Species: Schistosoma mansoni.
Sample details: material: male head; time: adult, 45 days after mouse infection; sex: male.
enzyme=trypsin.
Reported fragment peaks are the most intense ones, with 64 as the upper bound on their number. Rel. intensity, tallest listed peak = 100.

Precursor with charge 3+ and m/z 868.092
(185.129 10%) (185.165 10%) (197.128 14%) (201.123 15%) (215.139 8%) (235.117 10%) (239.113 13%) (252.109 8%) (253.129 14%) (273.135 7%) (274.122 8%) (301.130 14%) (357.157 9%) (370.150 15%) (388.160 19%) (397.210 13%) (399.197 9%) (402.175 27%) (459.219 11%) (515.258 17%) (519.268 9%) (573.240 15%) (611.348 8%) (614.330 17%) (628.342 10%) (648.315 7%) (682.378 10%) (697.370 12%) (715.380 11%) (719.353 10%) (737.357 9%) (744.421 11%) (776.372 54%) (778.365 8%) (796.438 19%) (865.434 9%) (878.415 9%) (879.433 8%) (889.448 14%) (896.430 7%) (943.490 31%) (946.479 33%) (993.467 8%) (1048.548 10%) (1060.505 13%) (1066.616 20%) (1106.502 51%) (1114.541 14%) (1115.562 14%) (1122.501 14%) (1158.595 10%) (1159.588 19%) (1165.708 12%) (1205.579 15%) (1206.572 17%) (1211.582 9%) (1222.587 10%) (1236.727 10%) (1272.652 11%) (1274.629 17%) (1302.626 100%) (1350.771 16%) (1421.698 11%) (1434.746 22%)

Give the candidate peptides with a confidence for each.
THYLVTVENGWPVC[+57.0215]GIGAEIC[+57.0215]AR, confident

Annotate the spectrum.
internal PV (197.128) | internal VT (201.123) | b2+ (239.113) | internal HY-CO (273.135) | internal IC[+57.0215] (274.122) | internal HY (301.130) | internal PVC[+57.0215] (357.157) | b3+ (402.175) | b4+ (515.258) | y4+ (519.268) | b5+ (614.330) | y5+ (648.315) | b6-H2O+ (697.370) | b6+ (715.380) | y6+ (719.353) | y7+ (776.372) | b7-H2O+ (796.438) | y8+ (889.448) | b8+ (943.490) | y9+ (946.479) | y10+ (1106.502) | b10+ (1114.541) | y11+ (1205.579) | y11+ iso1 (1206.572) | y12+ (1302.626)

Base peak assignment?
What appears at m/z 1302.626 is y12+, namely the last 12 residues (PVCGIGAEICAR), charge 1+.

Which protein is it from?
Pyruvate dehydrogenase E1 component subunit beta (A0A3Q0KBK2), residues 287 to 309.

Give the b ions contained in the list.
b2, b3, b4, b5, b6, b8 and b10.